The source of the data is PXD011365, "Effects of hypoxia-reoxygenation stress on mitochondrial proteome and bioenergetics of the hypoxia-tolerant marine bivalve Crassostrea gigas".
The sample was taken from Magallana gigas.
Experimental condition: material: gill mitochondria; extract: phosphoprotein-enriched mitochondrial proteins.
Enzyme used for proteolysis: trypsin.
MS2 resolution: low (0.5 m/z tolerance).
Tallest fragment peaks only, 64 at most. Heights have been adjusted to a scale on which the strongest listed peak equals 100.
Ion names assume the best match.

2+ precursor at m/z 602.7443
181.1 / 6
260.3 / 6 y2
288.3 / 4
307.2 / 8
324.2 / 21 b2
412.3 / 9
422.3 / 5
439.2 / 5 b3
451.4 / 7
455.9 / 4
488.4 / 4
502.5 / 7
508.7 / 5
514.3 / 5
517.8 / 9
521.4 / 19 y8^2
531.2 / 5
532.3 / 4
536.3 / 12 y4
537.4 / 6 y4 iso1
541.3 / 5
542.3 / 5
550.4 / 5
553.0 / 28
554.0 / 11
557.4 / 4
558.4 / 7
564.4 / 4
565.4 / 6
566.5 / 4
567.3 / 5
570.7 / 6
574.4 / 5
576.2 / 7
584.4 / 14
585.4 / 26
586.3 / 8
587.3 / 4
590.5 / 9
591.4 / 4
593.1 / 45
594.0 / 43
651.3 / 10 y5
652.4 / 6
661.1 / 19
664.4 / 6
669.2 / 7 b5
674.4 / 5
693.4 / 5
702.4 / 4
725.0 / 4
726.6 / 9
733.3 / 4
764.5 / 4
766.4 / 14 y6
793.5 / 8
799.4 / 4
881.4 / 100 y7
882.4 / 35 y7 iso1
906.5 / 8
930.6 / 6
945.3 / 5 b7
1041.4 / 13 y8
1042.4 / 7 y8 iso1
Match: YC(+57.02)DDDFELK (confidence 99%)
Molecular formula: C52H73N11O20S; Precursor mass error: -1.1 ppm; Matched intensity: 38%; Cleavages seen: 6 of 8; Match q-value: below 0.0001; Stretches of unproven order: F6-E7, L8-K9